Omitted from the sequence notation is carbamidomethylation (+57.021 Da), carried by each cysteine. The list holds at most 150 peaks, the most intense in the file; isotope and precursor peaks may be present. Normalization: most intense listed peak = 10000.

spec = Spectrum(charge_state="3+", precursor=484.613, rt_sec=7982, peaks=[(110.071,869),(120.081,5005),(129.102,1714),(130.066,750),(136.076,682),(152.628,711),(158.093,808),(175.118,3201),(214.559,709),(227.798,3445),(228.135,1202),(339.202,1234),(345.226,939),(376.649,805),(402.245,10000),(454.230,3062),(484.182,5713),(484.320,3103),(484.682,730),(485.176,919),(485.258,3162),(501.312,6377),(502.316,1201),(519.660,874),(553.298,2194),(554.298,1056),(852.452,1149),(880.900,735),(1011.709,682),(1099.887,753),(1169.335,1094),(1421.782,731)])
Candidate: DPLQVLEGVVGAVR (prob. 99%)
Mods: none
Elemental formula: C64H110N18O20
Monoisotopic mass: 1450.8144 Da
Matched intensity: 49%
Cleavages seen: 7 of 13
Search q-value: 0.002
Protein match: Neuroblastoma amplified sequence (Nbas, E9Q411)
Residues: 2045-2058
Species: Mus musculus
Precursor neutral mass: 1450.817 Da
Fragment assignments: 158.09 -> y_1-NH3; 175.12 -> y_1; 228.14 -> int. QV; 339.20 -> int. PLQ; 345.23 -> y_3; 402.25 -> y_4; 454.23 -> b_4; 501.31 -> y_5; 502.32 -> y_5 iso1; 553.30 -> b_5; 554.30 -> b_5 iso1; 852.45 -> b_8

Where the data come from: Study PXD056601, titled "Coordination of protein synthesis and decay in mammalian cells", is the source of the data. The biological source of the sample is Mus musculus. Enzyme used for proteolysis: trypsin. Instrument used: Orbitrap Exploris 480. Fragmentation used: HCD.